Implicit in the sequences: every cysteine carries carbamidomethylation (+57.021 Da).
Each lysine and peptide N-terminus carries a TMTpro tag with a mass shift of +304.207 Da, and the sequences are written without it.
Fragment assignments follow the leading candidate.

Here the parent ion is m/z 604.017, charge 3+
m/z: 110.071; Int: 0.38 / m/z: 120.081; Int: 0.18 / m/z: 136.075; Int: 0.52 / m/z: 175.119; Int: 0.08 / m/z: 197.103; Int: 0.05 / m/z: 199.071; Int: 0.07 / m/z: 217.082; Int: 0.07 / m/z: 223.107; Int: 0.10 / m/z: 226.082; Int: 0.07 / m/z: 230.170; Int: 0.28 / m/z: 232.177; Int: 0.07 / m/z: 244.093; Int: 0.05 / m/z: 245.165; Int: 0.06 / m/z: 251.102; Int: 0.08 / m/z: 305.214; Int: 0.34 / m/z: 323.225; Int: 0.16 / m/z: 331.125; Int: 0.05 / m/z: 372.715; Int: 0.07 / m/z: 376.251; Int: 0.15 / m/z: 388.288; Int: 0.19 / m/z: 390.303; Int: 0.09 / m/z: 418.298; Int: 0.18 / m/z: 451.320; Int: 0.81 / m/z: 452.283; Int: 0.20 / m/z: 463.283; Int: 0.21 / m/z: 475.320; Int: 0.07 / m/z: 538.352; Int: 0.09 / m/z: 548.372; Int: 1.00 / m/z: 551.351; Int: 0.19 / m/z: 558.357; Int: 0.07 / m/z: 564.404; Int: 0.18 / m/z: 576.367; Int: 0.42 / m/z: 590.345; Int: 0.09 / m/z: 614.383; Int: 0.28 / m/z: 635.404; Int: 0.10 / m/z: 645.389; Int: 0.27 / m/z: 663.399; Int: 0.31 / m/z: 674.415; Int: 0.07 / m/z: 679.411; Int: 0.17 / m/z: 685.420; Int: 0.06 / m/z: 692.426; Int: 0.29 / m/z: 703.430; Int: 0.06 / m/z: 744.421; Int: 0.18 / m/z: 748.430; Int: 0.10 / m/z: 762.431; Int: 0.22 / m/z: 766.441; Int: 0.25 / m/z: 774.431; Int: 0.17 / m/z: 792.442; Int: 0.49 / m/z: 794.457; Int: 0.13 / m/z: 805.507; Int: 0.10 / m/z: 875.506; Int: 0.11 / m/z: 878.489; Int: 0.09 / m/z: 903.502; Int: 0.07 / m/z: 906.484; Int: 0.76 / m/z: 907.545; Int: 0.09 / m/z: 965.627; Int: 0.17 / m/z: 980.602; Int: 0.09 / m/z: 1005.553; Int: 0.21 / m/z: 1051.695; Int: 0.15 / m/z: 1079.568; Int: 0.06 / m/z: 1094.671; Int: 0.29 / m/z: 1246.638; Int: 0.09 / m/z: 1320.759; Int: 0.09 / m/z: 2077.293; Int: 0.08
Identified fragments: 451.320 y1 +K; 564.404 y2 +L; 794.457 y4 +DD; 907.545 y5 +L; 452.283 b1 +F; 551.351 b2 +V; 679.411 b3 +Q; 766.441 b4 +S; 903.502 b5 +H; 1246.638 b8 +LDD; 748.430 b4-H2O; 875.506 a5; 110.071 imm H; 120.081 imm F; 305.214 cleaved tag
Candidate: FVQSHLDDLK
P(correct): 99%
Modified residues: only the fixed ones | Monoisotopic mass: 1809.0282 Da | Explained intensity: 27% | Backbone bonds with an ion: 8 of 9

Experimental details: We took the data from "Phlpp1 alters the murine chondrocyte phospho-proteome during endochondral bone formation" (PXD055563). The analysed material came from Mus musculus. The sample: material: chondrocytes; extract: total protein (unenriched); fraction: 09. Cleaved with trypsin. For these measurements the instrument was Orbitrap Fusion Lumos.